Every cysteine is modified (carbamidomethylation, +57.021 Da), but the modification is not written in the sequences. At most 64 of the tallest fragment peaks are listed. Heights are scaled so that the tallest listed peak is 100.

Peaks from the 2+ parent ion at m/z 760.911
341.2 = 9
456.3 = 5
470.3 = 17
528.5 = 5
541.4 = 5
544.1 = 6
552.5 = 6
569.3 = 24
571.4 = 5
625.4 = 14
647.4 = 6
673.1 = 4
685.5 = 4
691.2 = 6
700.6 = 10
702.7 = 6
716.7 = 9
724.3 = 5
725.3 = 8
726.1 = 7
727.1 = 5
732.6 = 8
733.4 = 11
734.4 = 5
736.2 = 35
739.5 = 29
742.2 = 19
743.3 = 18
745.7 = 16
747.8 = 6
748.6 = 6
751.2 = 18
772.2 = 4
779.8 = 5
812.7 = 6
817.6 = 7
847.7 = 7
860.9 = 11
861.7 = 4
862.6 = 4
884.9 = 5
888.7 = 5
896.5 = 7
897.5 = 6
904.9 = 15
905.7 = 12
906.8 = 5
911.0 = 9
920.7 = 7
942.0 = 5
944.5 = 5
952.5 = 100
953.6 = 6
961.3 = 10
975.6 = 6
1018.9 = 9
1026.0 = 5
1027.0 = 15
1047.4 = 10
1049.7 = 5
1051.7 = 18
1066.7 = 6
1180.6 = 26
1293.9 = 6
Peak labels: y6 (625.4), y9 (952.5), y10 (1051.7), y11 (1180.6), y12 2+ (647.4), b3 (341.2), b4 (470.3), b5 (569.3), b8 (896.5), a5 (541.4)
First choice: NLIEVPMVGTTIPH, probability 99%
Formula: C68H113N17O20S
Theoretical neutral mass: 1519.8069 Da
Explained intensity: 33%
Measured neutral mass: 1519.807 Da

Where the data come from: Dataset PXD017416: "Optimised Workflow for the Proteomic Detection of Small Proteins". The specimen is from Bacillus subtilis subsp. subtilis str. 168. Sample details: strain: 168 trp+; material: cells (intracellular proteins); extract: Lys-C digest; method: LTQ Orbitrap Elite, CID. Tandem mass spectra were obtained by CID. Fragments were measured at unit resolution, so match them within 0.5 m/z.